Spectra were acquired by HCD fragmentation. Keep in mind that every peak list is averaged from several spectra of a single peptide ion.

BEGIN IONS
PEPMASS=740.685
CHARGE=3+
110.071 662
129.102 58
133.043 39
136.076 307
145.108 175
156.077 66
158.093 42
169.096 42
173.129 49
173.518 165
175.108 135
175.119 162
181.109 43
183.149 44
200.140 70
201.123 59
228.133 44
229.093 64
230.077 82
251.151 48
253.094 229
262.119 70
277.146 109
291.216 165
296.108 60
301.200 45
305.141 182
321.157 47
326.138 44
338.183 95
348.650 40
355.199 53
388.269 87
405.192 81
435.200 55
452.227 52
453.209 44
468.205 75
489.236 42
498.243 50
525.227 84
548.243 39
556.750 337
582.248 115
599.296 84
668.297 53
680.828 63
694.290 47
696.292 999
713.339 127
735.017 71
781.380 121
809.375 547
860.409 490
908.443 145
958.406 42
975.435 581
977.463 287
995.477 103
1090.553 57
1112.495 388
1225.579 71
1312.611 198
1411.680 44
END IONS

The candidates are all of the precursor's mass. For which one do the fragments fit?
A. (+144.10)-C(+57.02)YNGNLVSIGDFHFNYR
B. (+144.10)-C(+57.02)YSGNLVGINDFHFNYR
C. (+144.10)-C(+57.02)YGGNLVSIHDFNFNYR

Candidate C. Matches (b and y ions) = 7 for A, 10 for B and 21 for C.

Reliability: 99%
Fragment ions: 110.071 immonium H, 133.043 immonium C(cam), 136.076 immonium Y, 145.108 intact tag, 158.093 y1-NH3, 173.129 int. SI-CO, 175.119 y1, 200.140 int. NL-CO, 201.123 int. SI, 228.133 int. NL, 229.093 int. GGN, 251.151 int. IH, 253.094 int. HD, 262.119 int. FN, 277.146 a1, 305.141 b1, 321.157 y2-NH3, 338.183 y2, 435.200 y3-NH3, 452.227 y3, 453.209 int. SIHD, 468.205 b2, 525.227 b3, 548.243 y8-NH3^2+, 556.750 y8^2+, 582.248 b4, 599.296 y4, 668.297 a5, 680.828 b11^2+, 696.292 b5, 713.339 y5, 735.017 prec-NH3^3+, 781.380 a6, 809.375 b6, 860.409 y6, 908.443 b7, 958.406 y7-NH3, 975.435 y7, 977.463 b8-H2O, 995.477 b8, 1090.553 b9-H2O, 1112.495 y8, 1225.579 y9, 1312.611 y10, 1411.680 y11